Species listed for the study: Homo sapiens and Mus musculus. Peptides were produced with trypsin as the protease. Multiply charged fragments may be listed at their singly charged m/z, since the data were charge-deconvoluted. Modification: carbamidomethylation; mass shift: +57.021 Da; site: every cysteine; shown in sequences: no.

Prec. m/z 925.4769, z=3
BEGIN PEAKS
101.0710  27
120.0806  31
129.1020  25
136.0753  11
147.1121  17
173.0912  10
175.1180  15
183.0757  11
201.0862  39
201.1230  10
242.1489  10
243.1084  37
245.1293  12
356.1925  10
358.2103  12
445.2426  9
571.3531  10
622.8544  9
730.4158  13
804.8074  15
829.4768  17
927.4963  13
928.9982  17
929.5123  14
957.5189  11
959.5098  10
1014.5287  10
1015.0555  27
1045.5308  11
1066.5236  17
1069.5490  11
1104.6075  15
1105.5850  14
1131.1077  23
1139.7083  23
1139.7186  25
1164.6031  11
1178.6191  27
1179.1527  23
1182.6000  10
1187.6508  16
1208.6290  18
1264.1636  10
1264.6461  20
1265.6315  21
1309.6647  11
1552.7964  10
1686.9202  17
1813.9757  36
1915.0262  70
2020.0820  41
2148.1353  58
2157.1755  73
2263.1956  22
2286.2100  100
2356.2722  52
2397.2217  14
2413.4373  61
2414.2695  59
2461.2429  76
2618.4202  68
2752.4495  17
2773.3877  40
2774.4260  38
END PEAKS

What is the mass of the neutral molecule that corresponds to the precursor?
The neutral mass is 2773.409 Da, from (m/z − 1.00728) × 3.

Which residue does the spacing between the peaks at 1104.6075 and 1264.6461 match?
Gap of 160.0386 observed, consistent with residue mass 160.0306 for cysteine (C) with carbamidomethylation.

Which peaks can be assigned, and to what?
147.1121 y1+, 730.4158 y6+, 829.4768 y7+, 957.5189 y8+, 1104.6075 y9+, 1264.6461 y10+, 2263.1956 y18+, 2461.2429 y20+, 201.0862 b2+, 1069.5490 b9+, 1182.6000 b10+, 129.1020 y1-H2O+, 183.0757 b2-H2O+, 1164.6031 b10-H2O+, 173.0912 a2+, 2774.4260 precursor+, 101.0710 Imm-Q, 120.0806 Imm-F

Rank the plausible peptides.
EALPTWDKQIQSLCFQVNNLLEK, firm